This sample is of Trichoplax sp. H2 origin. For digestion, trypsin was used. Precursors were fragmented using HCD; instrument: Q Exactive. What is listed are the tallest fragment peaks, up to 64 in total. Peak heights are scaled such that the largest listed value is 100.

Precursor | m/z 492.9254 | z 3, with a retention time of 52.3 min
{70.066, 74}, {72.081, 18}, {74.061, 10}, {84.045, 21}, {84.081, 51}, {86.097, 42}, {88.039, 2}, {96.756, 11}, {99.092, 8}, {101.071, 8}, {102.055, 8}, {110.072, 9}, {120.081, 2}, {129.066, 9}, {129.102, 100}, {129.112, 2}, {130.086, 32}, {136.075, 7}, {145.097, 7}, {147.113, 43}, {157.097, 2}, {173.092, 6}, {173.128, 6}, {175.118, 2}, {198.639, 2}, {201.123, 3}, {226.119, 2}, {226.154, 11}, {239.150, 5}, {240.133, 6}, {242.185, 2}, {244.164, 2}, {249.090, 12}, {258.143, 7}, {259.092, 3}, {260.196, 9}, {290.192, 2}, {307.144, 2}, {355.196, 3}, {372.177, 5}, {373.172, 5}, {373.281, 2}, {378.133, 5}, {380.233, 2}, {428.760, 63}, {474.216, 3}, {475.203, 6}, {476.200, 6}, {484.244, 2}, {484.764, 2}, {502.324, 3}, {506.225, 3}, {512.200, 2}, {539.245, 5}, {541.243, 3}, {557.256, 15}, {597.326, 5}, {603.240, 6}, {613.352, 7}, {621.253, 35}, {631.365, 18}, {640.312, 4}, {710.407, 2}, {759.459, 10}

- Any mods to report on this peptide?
  Yes. Modification entry: oxidation on M1.

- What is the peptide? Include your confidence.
  M(+15.99)TEKDPKEEILK, probability 0.99

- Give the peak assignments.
  70.066 [immonium P] | 74.061 [y(1)^2] | 84.045 [immonium E-H2O] | 84.081 [immonium K-NH3] | 86.097 [immonium L/I] | 88.039 [immonium D] | 102.055 [immonium E] | 129.102 [y(1)-H2O] | 130.086 [y(1)-NH3] | 147.113 [y(1)] | 226.154 [int(PK)] | 240.133 [int(EK-H2O)] | 242.185 [y(2)-H2O] | 249.090 [b(2)] | 258.143 [int(EK)] | 259.092 [int(EE)] | 260.196 [y(2)] | 355.196 [int(PKE)] | 372.177 [int(EEI)] | 373.172 [int(EKD)] | 373.281 [y(3)] | 378.133 [b(3)] | 380.233 [y(6)^2] | 428.760 [y(7)^2] | 474.216 [int(TEKD)] | 502.324 [y(4)] | 506.225 [b(4)] | 557.256 [b(5)-CH4SO] | 597.326 [int(PKEEI)] | 603.240 [b(5)-H2O] | 613.352 [y(5)-H2O] | 621.253 [b(5)] | 631.365 [y(5)] | 710.407 [int(PKEEIL)] | 759.459 [y(6)]

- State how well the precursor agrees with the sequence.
  The calculated m/z comes out at 492.9253, for an error of +0.2 ppm.